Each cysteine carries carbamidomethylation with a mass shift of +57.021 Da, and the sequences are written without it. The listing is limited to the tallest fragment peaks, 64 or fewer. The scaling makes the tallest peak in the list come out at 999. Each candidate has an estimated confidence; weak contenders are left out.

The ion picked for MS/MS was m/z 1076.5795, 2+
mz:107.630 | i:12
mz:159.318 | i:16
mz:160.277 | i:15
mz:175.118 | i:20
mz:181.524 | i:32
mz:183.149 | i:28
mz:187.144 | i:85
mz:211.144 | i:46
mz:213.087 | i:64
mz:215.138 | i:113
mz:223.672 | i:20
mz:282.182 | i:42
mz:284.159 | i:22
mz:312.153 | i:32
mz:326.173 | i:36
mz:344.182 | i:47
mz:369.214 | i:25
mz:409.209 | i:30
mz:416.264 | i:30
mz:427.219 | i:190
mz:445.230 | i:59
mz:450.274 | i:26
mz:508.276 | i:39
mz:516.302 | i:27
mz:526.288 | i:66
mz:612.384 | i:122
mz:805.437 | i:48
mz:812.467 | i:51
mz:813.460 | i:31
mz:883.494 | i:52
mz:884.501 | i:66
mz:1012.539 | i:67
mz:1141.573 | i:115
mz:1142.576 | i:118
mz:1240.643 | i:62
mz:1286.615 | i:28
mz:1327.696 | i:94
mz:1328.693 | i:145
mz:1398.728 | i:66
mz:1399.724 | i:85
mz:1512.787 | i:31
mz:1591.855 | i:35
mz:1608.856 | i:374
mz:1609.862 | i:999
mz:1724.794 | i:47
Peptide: TLETVPLASVEEAAEPVLQR (confident, 99%)
PTMs: none | Elemental formula: C94H158N24O33 | Theoretical neutral mass: 2151.1423 Da | Explained intensity: 58% | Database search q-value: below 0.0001 | Species: Toxoplasma gondii | Order not shown by the fragments: T1-L2, P6-L7, A14-E15, P16-V17, L18-Q19
Marked peaks:
175.118 → y1
183.149 → PL-CO internal
187.144 → a2
211.144 → PL internal
215.138 → b2
282.182 → PLA internal
326.173 → b3-H2O
344.182 → b3
369.214 → PLAS internal
416.264 → y3
427.219 → b4-H2O
445.230 → b4
526.288 → b5-H2O
612.384 → y5
812.467 → y7
883.494 → y8
1012.539 → y9
1141.573 → y10
1142.576 → y10 13C
1240.643 → y11
1327.696 → y12
1328.693 → y12 13C
1398.728 → y13
1399.724 → y13 13C
1591.855 → y15-NH3
1608.856 → y15

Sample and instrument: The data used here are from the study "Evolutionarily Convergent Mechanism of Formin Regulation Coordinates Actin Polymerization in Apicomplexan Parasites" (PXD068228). Material from Toxoplasma gondii ME49 was analysed. The study asks how formin 1 (FRM1) in Toxoplasma gondii is positioned at the parasite apex and regulated during the switch from intracellular replication to motility. Proteins bound to beads, likely co-purifying with FRM1, were identified by mass spectrometry; this revealed a complex with a protein methyltransferase. Digestion protease: trypsin. Note that the instrument was Orbitrap Eclipse.